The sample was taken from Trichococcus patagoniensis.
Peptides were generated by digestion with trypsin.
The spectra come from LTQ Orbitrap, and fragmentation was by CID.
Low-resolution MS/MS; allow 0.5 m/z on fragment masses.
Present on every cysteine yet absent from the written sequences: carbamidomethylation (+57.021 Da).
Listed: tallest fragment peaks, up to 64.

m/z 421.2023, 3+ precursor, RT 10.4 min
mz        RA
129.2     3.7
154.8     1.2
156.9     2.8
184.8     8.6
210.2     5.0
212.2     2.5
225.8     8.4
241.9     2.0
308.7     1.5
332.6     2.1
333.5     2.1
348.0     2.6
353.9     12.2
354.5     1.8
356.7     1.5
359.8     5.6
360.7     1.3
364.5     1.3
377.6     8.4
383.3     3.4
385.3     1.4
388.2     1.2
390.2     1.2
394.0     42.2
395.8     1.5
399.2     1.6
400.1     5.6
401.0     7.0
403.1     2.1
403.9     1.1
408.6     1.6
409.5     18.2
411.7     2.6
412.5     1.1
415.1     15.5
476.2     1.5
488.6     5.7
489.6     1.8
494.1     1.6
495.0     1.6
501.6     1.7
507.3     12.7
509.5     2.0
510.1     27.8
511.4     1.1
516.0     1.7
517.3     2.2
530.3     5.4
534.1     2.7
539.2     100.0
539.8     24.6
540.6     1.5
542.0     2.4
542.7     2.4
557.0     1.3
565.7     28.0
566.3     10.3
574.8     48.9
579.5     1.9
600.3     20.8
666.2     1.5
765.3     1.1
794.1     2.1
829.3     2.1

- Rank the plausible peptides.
  1. LATM[Oxidation]YSEM[Oxidation]KR (confidence 0.99)

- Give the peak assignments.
  y3 2+ 225.8
y6 2+ or b4-H2O 415.1
y8-H2O 2+ 530.3
y8 2+ 539.2
y9-H2O 2+ 565.7
y9 2+ 574.8
y6 829.3